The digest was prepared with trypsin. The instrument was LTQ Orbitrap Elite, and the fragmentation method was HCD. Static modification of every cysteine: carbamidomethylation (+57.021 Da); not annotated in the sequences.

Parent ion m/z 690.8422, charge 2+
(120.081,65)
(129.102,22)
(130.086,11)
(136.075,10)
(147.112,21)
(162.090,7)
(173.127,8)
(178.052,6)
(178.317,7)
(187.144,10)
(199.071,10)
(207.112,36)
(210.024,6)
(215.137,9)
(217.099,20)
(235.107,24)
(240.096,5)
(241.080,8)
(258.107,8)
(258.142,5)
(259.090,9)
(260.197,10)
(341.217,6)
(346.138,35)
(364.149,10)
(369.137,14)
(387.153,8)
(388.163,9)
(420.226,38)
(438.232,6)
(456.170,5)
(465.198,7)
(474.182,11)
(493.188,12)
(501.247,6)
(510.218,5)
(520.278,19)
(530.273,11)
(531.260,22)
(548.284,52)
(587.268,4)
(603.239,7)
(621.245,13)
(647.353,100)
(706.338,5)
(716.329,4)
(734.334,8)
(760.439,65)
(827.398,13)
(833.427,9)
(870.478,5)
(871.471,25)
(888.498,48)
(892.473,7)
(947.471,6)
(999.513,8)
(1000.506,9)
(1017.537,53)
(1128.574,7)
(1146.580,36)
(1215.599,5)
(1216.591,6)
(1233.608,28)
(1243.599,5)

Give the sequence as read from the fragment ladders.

The precursor appears at m/z 690.8422 with charge 2+; its neutral mass is 1379.670 Da.

y ladder from the C-terminus, baseline water + proton = 19.018:
y1 147.112: +128.094 = K
y2 260.197: +113.085 = L/I
y3 420.226: +160.029 = C(+57.02)
y4 548.284: +128.058 = Q
y5 647.353: +99.069 = V
y6 760.439: +113.086 = L/I
y7 888.498: +128.059 = Q
y8 1017.537: +129.039 = E
y9 1146.580: +129.043 = E
y10 1233.608: +87.028 = S
Between the last y ion and the whole peptide (MH+): 147.07 = F

For the b series, read from the N-terminus and start from a proton (1.007):
b2 235.107: +234.100 = a mass that would fit A + Y, or F + S, or H + P
b3 364.149: +129.042 = E
b4 493.188: +129.039 = E
b5 621.245: +128.057 = Q
b6 734.334: +113.089 = L/I

FSEEQIVQCIK, calculated mass 1379.676 Da, is the peptide that was matched. These steps cannot tell L from I.

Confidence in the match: firm
What each peak is:
120.08  immonium F
129.10  y1-H2O
130.09  y1-NH3
147.11  y1
207.11  a2
217.10  b2-H2O
235.11  b2
240.10  int(EQ-H2O)
241.08  int(EE-H2O)
258.11  int(EQ)
259.09  int(EE)
260.20  y2
341.22  int(QIV)
346.14  b3-H2O
364.15  b3
369.14  int(EEQ-H2O)
387.15  int(EEQ)
388.16  int(VQC)
420.23  y3
465.20  a4
474.18  int(SEEQ)
493.19  b4
501.25  int(IVQC)
530.27  y4-H2O
531.26  y4-NH3
548.28  y4
603.24  b5-H2O
621.25  b5
647.35  y5
706.34  a6
716.33  b6-H2O
734.33  b6
760.44  y6
871.47  y7-NH3
888.50  y7
1000.51  y8-NH3
1017.54  y8
1128.57  y9-H2O
1146.58  y9
1215.60  y10-H2O
1216.59  y10-NH3
1233.61  y10